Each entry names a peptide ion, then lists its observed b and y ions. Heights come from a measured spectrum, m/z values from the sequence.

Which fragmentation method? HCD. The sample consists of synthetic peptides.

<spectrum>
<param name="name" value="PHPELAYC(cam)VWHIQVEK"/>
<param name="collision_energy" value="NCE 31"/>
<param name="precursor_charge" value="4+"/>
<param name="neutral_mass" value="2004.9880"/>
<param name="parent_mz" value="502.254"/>
<moz>599.805 235.119 645.336 574.298 461.214 681.337 753.425 939.505 470.256 616.366 519.790 147.113 503.282 377.216 276.155 716.856 375.224 591.299 1038.573 808.399 454.561 231.111 287.653 323.171 400.206 773.398 1198.604</moz>
<int>100 95 88 81 78 55 44 42 39 30 28 26 23 20 16 16 15 15 15 13 12 8 8 8 6 3 1</int>
<assignment>"y9++" "b2+" "b6+" "b5+" "b4+" "y10++" "y6+" "y7+" "y7++" "y5+" "y8++" "y1+" "y4+" "y6++" "y2+" "y11++" "y3+" "y14+++" "y8+" "b7+" "y10+++" "b4++" "b5++" "b6++" "y9+++" "y12++" "y9+"</assignment>
</spectrum>

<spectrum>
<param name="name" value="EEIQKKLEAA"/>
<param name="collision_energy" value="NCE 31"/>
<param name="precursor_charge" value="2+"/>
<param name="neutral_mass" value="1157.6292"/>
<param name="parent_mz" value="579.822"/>
<moz>259.092 450.779 659.409 787.467 531.314 161.092 900.551 535.298 515.301 499.779 869.509 372.177 998.552 394.237 756.425 290.135 435.258 403.219 628.330 1029.594</moz>
<int>100 69 54 40 38 35 30 27 23 17 16 12 10 9 8 7 4 3 2 2</int>
<assignment>"b2+" "y8++" "y6+" "y7+" "y5+" "y2+" "y8+" "b9++" "y9++" "b8++" "b7+" "b3+" "b8+" "y7++" "b6+" "y3+" "b7++" "y4+" "b5+" "y9+"</assignment>
</spectrum>

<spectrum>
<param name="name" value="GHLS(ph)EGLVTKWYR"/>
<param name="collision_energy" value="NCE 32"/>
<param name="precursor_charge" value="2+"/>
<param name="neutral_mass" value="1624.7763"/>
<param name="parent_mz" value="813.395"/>
<moz>195.088 1022.578 308.172 753.404 852.473 175.119 524.262 1151.621 652.357 338.182 965.557 1318.619</moz>
<int>100 41 33 30 21 17 17 14 12 8 7 7</int>
<assignment>"b2+" "y8+" "b3+" "y5+" "y6+" "y1+" "y3+" "y9+" "y4+" "y2+" "y7+" "y10+"</assignment>
</spectrum>

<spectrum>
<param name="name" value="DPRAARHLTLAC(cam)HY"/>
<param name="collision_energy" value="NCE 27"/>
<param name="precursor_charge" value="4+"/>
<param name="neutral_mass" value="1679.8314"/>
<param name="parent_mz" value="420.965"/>
<moz>550.208 319.140 479.171 663.292 402.715 509.781 340.190 334.185 459.257 182.081 275.608 332.150 764.340 566.323 268.812 306.507 377.884 382.673 522.609 601.841 681.857 667.363</moz>
<int>100 53 50 49 43 32 31 21 17 14 12 12 7 6 4 2 2 2 2 2 2 1</int>
<assignment>"y4+" "y2+" "y3+" "y5+" "b7++" "b9++" "b9+++" "b6++" "b8++" "y1+" "y4++" "y5++" "y6+" "b10++" "b7+++" "b8+++" "b10+++" "y6++" "y13+++" "b11++" "b12++" "b6+"</assignment>
</spectrum>

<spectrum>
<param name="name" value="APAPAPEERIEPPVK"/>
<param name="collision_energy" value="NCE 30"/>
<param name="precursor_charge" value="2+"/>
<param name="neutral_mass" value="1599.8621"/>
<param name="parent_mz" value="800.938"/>
<moz>681.375 440.287 1161.590 169.097 765.420 716.893 1193.652 1361.742 597.330 240.134 1432.779 147.113 408.224 727.886 678.351 629.825 1264.690 337.187 343.234 967.557 1454.764 838.515 1258.643 632.848</moz>
<int>100 59 47 24 24 22 22 20 19 17 12 10 9 9 7 6 6 4 4 4 4 2 2 1</int>
<assignment>"y12++" "y4+" "b11+" "b2+" "y14++" "y13++" "y10+" "y12+" "y10++" "b3+" "y13+" "y1+" "b5+" "b14++" "b13++" "b12++" "y11+" "b4+" "y3+" "y8+" "b14+" "y7+" "b12+" "y11++"</assignment>
</spectrum>

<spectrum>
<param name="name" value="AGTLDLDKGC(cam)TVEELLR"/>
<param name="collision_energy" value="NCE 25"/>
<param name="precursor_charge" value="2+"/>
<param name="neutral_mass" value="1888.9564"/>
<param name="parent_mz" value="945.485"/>
<moz>1076.541 1204.635 1319.662 881.456 686.336 716.877 774.390 830.932 458.225 1432.746 530.330 814.430 1547.773 1019.519 175.119 401.287 571.309 859.488 871.452 1715.852 659.372 602.821 1360.641 230.114 758.441 1231.599 343.198 909.967 1031.483 1489.684 1132.530 288.203</moz>
<int>100 46 44 38 36 31 30 27 25 24 19 19 19 16 15 15 15 15 15 15 13 12 10 8 8 8 7 7 6 5 4 3</int>
<assignment>"y9+" "y10+" "y11+" "y15++" "b7+" "y12++" "y13++" "y14++" "b5+" "y12+" "y4+" "b8+" "y13+" "y8+" "y1+" "y3+" "b6+" "y7+" "b9+" "b16+" "y5+" "y10++" "b13+" "b3+" "y6+" "b12+" "b4+" "y16++" "b10+" "b14+" "b11+" "y2+"</assignment>
</spectrum>

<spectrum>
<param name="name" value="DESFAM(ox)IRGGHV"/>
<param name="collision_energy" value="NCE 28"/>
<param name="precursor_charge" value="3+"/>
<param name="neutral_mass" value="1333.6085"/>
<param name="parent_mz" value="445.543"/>
<moz>545.777 428.727 245.077 502.261 393.208 856.446 118.086 332.109 638.373 785.409 319.690 525.289 255.145 369.188 610.298</moz>
<int>100 48 40 38 11 10 6 5 5 5 4 4 3 3 2</int>
<assignment>"y10++" "y8++" "b2+" "y9++" "y7++" "y8+" "y1+" "b3+" "y6+" "y7+" "y6++" "y5+" "y2+" "y4+" "y11++"</assignment>
</spectrum>

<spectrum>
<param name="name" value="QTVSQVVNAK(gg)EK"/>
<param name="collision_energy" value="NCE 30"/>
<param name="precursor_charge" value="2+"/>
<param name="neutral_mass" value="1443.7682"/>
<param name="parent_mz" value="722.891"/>
<moz>802.442 1116.601 901.510 703.373 1215.669 230.114 1029.569 518.293 589.330 276.155 329.182 147.113 416.214 558.804 544.273 643.341 515.288 1316.717 658.862</moz>
<int>100 81 66 62 37 32 26 24 19 11 11 8 8 7 6 5 4 3 2</int>
<assignment>"y6+" "y9+" "y7+" "y5+" "y10+" "b2+" "y8+" "y3+" "y4+" "y2+" "b3+" "y1+" "b4+" "y9++" "b5+" "b6+" "y8++" "y11+" "y11++"</assignment>
</spectrum>

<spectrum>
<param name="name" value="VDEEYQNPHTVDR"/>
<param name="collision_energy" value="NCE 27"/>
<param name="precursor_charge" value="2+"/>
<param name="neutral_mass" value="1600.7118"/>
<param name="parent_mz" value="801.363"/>
<moz>724.374 694.315 838.417 966.475 1129.538 490.262 751.829 473.188 175.119 565.273 764.310 290.146 344.145 389.214 636.251 1112.464 215.103 878.353 1258.581</moz>
<int>100 52 45 36 29 25 23 18 17 17 17 16 15 14 12 11 9 8 8</int>
<assignment>"y6+" "y11++" "y7+" "y8+" "y9+" "y4+" "y12++" "b4+" "y1+" "y9++" "b6+" "y2+" "b3+" "y3+" "b5+" "b9+" "b2+" "b7+" "y10+"</assignment>
</spectrum>

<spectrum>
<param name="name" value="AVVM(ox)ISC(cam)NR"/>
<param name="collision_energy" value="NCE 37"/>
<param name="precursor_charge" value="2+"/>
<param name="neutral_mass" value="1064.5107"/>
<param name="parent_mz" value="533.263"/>
<moz>649.309 536.225 171.113 796.344 270.181 175.119 895.412 449.193 417.217 289.162 398.676 448.210</moz>
<int>100 79 48 29 19 15 13 10 8 5 4 2</int>
<assignment>"y5+" "y4+" "b2+" "y6+" "b3+" "y1+" "y7+" "y3+" "b4+" "y2+" "y6++" "y7++"</assignment>
</spectrum>